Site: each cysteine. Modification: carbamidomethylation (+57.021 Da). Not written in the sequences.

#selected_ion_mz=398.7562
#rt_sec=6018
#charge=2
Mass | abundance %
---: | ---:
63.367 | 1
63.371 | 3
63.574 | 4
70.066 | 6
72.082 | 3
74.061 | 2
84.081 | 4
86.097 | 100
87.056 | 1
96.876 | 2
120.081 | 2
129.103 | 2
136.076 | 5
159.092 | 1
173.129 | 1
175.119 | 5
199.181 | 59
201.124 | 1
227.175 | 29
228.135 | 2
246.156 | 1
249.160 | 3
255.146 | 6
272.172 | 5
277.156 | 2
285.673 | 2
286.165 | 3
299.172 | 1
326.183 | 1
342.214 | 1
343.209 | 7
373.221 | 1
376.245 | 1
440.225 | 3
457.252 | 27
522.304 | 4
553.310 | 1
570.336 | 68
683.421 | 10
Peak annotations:
ion	m/z
y1 +R	175.119
y2 +P	272.172
y3 +A	343.209
y4 +N	457.252
y5 +L	570.336
y5^2	285.673
y6 +L	683.421
y6^2	342.214
b2 +LL	227.175
y2-NH3	255.146
y3-NH3	326.183
y4-NH3	440.225
y5-NH3	553.310
y5-NH3^2	277.156
a2	199.181
LN internal	228.135
LNA internal	299.172
imm P	70.066
imm L/I	86.097
imm N	87.056
What it could be:
- LLLNAPR (99%)
Elemental formula: C36H65N11O9; Error: +1.5 ppm; Backbone bonds with an ion: 6 of 6; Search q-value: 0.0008; Precursor neutral mass: 795.498 Da

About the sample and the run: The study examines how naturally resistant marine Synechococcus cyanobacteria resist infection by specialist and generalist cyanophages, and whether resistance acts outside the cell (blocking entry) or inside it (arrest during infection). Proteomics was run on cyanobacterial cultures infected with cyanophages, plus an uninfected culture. The sample was digested using trypsin. Fragmentation was carried out by HCD, with Q Exactive as the instrument.